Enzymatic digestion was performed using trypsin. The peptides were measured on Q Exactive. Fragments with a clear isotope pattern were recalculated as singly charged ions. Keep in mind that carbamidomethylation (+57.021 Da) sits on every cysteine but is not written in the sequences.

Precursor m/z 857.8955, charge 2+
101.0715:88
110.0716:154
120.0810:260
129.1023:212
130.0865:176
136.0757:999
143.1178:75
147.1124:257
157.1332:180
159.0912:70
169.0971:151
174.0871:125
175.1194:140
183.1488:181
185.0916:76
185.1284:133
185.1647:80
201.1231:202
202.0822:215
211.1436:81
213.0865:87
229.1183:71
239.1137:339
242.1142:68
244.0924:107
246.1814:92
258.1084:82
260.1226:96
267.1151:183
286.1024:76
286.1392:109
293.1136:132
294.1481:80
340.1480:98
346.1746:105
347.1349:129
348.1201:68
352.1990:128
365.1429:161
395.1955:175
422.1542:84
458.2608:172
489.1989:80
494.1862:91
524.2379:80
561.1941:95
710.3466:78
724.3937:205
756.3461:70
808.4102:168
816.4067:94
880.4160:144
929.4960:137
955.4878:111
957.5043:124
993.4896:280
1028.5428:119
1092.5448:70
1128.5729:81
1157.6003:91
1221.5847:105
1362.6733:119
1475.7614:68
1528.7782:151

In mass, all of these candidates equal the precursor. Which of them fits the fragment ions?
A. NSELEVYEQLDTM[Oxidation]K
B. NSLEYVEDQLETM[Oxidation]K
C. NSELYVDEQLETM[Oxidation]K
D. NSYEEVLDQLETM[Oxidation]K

Candidate D.

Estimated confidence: 0.99
Annotation:
mz,ion
101.0715,Imm-Q
129.1023,y1-H2O
130.0865,y1-NH3
136.0757,Imm-Y
147.1124,y1
174.0871,a2
202.0822,b2
294.1481,y2
347.1349,b3-H2O
348.1201,b3-NH3
365.1429,b3
395.1955,y3
422.1542,int YEE
494.1862,b4
524.2379,y4
816.4067,y7-CH4SO
880.4160,y7
929.4960,y8-CH4SO
993.4896,y8
1092.5448,y9
1157.6003,y10-CH4SO
1221.5847,y10